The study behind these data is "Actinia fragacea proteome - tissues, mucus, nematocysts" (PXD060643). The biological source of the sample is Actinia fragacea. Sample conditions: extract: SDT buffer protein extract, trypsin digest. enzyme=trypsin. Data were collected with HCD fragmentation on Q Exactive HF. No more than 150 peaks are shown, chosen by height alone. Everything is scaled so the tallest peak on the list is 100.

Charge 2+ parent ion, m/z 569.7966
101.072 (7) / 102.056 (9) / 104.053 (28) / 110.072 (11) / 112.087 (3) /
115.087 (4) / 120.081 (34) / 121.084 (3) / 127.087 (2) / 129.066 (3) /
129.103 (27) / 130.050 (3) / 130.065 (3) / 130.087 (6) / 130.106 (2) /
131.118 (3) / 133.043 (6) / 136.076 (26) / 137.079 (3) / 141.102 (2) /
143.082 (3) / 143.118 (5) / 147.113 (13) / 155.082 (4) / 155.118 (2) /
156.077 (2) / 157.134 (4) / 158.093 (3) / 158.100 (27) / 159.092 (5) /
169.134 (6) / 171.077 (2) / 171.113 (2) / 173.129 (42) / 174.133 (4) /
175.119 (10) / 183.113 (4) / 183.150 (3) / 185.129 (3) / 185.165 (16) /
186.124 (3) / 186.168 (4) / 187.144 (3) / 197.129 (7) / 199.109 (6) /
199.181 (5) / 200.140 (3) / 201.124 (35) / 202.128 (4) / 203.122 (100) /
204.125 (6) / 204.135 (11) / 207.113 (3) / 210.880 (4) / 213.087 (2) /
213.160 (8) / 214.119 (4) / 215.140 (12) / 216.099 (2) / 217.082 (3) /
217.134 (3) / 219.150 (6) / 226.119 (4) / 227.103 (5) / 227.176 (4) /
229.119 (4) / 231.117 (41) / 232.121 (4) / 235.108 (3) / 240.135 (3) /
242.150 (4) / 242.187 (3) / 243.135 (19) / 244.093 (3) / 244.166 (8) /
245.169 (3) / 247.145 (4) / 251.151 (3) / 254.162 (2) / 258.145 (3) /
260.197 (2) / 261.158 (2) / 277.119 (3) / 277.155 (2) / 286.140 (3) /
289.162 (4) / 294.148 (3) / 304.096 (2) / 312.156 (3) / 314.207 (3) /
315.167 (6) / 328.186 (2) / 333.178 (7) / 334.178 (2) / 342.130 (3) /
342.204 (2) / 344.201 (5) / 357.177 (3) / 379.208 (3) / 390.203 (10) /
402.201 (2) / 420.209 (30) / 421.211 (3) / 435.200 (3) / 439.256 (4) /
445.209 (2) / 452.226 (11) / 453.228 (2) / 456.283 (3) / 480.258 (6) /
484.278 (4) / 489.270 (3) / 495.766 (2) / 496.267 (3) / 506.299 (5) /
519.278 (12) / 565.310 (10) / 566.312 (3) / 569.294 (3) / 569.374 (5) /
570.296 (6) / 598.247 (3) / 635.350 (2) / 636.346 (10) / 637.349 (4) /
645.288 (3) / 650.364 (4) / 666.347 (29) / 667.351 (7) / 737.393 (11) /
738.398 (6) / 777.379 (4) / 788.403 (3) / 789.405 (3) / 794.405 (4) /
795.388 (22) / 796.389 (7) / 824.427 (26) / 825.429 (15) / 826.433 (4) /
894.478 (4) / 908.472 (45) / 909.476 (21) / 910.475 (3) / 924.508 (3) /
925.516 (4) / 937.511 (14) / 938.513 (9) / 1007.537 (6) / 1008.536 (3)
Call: MVLEFVSEGK
Estimated probability: 99%
Modified residues: none
Molecular formula: C51H83N11O16S
Theoretical neutral mass: 1137.5740 Da
Explained intensity: 51%
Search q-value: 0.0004
Precursor neutral mass: 1137.579 Da
Order not fixed by the main ion series: none
Identified fragments:
| m/z | ion |
|---|---|
| 147.113 | y1 |
| 204.135 | y2 |
| 333.178 | y3 |
| 420.209 | y4 |
| 519.278 | y5 |
| 666.347 | y6 |
| 795.388 | y7 |
| 908.472 | y8 |
| 1007.537 | y9 |
| 231.117 | b2 |
| 344.201 | b3 |
| 129.103 | y1-H2O |
| 130.087 | y1-NH3 |
| 186.124 | y2-H2O |
| 315.167 | y3-H2O |
| 402.201 | y4-H2O |
| 777.379 | y7-H2O |
| 495.766 | y9-NH3 2+ |
| 788.403 | b7-H2O |
| 203.122 | a2 |
| 185.165 | int VL-CO |
| 213.160 | int VL |
| 215.140 | int LE-CO |
| 217.082 | int SE |
| 219.150 | int FV-CO |
| 243.135 | int LE |
| 247.145 | int FV |
| 277.119 | int EF |
| 334.178 | int FVS |
| 342.204 | int VLE |
| 390.203 | int LEF |
| 489.270 | int VLEF |
| 102.056 | imm. E |
| 104.053 | imm. M |
| 120.081 | imm. F |
| 121.084 | imm. F M+1 |
| 186.168 | int VL-CO M+1 |
| 204.125 | a2 M+1 |
| 232.121 | b2 M+1 |
| 421.211 | y4 M+1 |
| 496.267 | y9-NH3 2+ M+1 |
| 667.351 | y6 M+1 |
| 789.405 | b7-H2O M+1 |
| 796.389 | y7 M+1 |
| 909.476 | y8 M+1 |
| 910.475 | y8 M+2 |
| 1008.536 | y9 M+1 |